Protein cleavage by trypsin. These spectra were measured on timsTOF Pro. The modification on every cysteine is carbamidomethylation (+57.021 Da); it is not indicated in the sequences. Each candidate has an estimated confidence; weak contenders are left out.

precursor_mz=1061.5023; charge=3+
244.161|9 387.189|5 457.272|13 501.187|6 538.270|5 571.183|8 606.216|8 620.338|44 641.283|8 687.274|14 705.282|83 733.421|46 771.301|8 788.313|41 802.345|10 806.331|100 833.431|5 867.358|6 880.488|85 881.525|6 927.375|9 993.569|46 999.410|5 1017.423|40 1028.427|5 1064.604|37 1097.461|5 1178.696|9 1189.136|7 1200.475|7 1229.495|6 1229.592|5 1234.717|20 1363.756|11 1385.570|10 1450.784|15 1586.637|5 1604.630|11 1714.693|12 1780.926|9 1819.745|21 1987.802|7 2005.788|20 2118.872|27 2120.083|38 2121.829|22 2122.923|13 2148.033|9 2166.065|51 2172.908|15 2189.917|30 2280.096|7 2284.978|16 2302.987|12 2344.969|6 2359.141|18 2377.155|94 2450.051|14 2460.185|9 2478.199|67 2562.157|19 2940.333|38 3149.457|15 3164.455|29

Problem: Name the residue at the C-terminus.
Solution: K, that is, lysine.

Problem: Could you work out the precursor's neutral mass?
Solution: M = (m/z − 1.00728) × 3 = 3181.485 Da.

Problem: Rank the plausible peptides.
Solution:
1. QGM[Oxidation]GSEVTPNPDSSNSQSEGLAIFIYNVPK (99%)

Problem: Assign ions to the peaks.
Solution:
244.161,y2
457.272,y4
620.338,y5
733.421,y6
880.488,y7
993.569,y8
1064.604,y9
1234.717,y11
1363.756,y12
1450.784,y13
833.431,y15(2+)
2166.065,y20
2280.096,y21
2377.155,y22
2478.199,y23
606.216,b6
705.282,b7
806.331,b8
1017.423,b10
1229.495,b12
1604.630,b16
1819.745,b18
2005.788,b20
2118.872,b21
2189.917,b22
2302.987,b23
2450.051,b24
2148.033,y20-18
2359.141,y22-18
2460.185,y23-18
641.283,b7-64
687.274,b7-18
788.313,b8-18
999.410,b10-18
1097.461,b11-17
1385.570,b14-18
1586.637,b16-18
1714.693,b17-18
1987.802,b20-18
2172.908,b22-17
2284.978,b23-18
501.187,internal PDSSN

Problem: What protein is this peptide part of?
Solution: Complement component 5 (c5, A0A8C9XJE4, Sander lucioperca), residues 407 to 436.

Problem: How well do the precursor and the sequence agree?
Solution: Error -0.7 ppm vs. calculated m/z 1061.5031.

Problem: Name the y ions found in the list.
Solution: y2, y4, y5, y6, y7, y8, y9, y11, y12, y13, y15, y20, y21, y22 and y23.

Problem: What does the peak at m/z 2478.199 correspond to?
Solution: Peak at m/z 2478.199, assigned y23: the last 23 residues (TPNPDSSNSQSEGLAIFIYNVPK), charge 1+.